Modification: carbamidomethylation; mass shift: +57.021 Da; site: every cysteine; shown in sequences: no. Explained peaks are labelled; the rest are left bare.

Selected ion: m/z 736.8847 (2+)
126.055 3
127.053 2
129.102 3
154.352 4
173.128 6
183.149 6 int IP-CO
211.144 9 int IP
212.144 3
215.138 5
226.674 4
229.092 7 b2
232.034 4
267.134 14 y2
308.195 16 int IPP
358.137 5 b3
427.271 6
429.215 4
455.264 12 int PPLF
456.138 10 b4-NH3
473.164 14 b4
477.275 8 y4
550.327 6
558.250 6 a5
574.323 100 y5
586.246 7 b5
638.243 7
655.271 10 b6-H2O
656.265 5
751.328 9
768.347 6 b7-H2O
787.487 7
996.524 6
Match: NNEDISIIPPLFT (confident, 99%)
Mods: none | Formula: C67H105N15O22 | Matched intensity: 73% | Cleavages seen: 7 of 12 | Termini: one end was not made by the enzyme

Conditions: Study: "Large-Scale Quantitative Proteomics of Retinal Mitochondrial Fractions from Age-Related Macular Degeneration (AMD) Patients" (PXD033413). Material from Homo sapiens was analysed. Recorded for this sample: material: retinal pigment epithelium, organelle-enriched fraction; clinical group: early AMD (Minnesota Grading System stage 2). The protein sample was treated with trypsin for digestion. MS used: Orbitrap Fusion Lumos.